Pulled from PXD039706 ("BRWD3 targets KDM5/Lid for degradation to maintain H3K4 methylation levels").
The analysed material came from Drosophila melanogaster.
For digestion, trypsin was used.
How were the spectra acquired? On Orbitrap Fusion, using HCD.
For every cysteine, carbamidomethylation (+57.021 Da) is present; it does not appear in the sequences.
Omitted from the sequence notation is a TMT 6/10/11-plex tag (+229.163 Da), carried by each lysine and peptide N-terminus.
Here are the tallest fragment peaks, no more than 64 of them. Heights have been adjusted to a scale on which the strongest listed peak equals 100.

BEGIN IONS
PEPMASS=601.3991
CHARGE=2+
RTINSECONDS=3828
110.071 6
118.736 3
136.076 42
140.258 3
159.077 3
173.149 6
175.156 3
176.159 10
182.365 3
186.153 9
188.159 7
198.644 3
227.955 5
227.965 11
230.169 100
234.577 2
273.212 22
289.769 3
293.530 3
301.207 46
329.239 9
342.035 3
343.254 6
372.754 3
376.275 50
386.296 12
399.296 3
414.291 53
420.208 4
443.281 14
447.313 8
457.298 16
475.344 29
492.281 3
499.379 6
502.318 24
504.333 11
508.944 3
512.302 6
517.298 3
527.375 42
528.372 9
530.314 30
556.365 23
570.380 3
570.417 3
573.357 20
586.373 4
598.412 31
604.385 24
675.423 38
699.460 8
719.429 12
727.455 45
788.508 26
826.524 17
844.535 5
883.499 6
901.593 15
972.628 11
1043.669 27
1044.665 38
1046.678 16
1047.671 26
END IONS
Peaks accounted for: y1 at 376.275 | y2 at 475.344 | y3 at 604.385 | y4 at 675.423 | y5 at 788.508 | y6 at 901.593 | b1 at 301.207 | b2 at 414.291 | b3 at 527.375 | b4 at 598.412 | b5 at 727.455 | b6 at 826.524 | y3-18 at 586.373 | a1 at 273.212 | a2 at 386.296 | a3 at 499.379 | a4 at 570.417 | a5 at 699.460 | tag ion at 230.169
Sequences that fit: {"ALLAEVK": "99%"}
Chemical formula: C50[13C]8H102N10[15N]2O14; Precursor mass error: -0.9 ppm; Intensity explained: 55%; Order not fixed by the main ion series: none